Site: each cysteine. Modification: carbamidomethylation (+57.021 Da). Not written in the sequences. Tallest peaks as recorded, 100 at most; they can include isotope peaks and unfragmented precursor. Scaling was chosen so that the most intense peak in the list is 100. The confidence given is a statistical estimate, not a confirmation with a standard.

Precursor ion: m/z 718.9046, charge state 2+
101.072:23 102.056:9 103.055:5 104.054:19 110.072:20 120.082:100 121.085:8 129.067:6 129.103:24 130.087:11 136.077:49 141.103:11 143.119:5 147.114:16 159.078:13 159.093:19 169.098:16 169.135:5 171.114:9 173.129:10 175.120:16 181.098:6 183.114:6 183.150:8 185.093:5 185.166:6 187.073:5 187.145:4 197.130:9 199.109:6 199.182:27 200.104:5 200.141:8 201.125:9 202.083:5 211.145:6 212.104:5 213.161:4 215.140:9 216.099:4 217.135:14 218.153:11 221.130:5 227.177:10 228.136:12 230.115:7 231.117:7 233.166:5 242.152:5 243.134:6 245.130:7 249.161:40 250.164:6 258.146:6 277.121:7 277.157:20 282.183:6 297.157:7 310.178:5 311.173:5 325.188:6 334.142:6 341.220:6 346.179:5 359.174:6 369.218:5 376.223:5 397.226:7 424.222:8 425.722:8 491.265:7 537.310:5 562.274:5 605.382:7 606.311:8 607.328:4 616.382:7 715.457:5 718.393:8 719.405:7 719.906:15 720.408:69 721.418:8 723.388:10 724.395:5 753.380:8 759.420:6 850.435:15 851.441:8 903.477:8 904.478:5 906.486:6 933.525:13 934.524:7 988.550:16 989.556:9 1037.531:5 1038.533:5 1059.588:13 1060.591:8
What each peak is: 147.114 (y(1) +K) | 310.178 (y(2) +Y) | 424.222 (y(3) +N) | 537.310 (y(4) +I) | 723.388 (y(5) +W) | 933.525 (y(7) +PI) | 277.157 (b(2) +YI) | 129.103 (y(1)-H2O) | 130.087 (y(1)-NH3) | 249.161 (a(2)) | 325.188 (internal LNP) | 341.220 (internal ILN) | 397.226 (internal PIW) | 136.077 (Y immonium) | 159.093 (W immonium) | 250.164 (a(2) isotope) | 724.395 (y(5) isotope) | 934.524 (y(7) isotope)
Peptide: YILNPIWINYK (high, 99%)
Mods: none
Elemental formula: C72H105N15O16
Theoretical neutral mass: 1435.7864 Da
Cleavages seen: 7 of 10
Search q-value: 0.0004
From protein: Uncharacterized protein (CAALFM_C401970WA, Q5AMQ1)
Protein positions: 180-190
Species: Candida albicans
Measured neutral mass: 1435.795 Da
Another precursor seems to contribute: FPPHTVINMPALSPTMTQGNIQSWAK [z=4] - 218.153 (y(2)) | 245.130 (b(2)) | 491.265 (y(4)) | 903.477 (y(8)) | 906.486 (b(8)) | 1037.531 (b(9))

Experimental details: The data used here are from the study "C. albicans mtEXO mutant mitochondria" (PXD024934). Species of origin: Candida albicans. Experimental condition: material: isolated mitochondria; extract: FASP trypsin digest. Digestion: trypsin. Measured on LTQ Orbitrap Elite (HCD).